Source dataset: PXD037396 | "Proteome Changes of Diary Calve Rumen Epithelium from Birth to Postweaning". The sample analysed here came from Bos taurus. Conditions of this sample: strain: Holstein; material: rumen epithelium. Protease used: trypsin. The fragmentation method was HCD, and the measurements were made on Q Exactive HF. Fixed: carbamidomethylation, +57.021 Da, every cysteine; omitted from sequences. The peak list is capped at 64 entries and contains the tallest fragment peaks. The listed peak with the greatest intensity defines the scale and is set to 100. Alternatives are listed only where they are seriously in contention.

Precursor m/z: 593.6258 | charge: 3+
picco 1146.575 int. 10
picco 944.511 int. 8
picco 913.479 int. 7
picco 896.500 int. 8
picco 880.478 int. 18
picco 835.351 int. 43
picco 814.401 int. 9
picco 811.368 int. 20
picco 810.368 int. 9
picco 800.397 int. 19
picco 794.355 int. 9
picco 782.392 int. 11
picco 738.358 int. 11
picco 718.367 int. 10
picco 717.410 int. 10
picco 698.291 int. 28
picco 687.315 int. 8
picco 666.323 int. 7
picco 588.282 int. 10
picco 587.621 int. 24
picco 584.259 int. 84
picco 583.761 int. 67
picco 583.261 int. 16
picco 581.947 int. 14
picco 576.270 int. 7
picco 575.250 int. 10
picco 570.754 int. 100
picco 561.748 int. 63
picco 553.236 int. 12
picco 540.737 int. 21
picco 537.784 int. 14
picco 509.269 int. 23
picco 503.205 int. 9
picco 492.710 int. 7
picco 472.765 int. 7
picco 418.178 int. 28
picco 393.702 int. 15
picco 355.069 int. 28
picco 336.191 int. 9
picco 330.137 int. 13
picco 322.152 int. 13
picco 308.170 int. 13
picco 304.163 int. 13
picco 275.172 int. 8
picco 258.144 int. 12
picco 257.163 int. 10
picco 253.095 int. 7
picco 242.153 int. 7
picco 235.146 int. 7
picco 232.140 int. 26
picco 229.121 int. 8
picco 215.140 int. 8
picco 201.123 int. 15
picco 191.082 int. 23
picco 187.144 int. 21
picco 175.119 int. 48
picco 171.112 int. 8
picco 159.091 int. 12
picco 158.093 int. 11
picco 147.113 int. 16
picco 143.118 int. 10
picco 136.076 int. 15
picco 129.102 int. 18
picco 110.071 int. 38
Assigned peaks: 175.12 y1, 304.16 y2, 944.51 y7, 472.77 y7(2+), 666.32 y10(2+), 835.35 b6, 418.18 b6(2+), 738.36 b11(2+), 158.09 y1-17, 814.40 y6-17, 794.36 b12-17(2+), 587.62 parent-18(3+), 136.08 imm Y
Interpretation: QYREEELLREEER
Confidence: 0.90
Formula: C74H119N23O28
Calculated mass: 1777.8595 Da
Matched intensity: 19%
Bonds covered: 4 of 12
Organism: Bos taurus
Observed mass: 1777.856 Da
Residues the ladder does not order: Q1-R3, L7-E11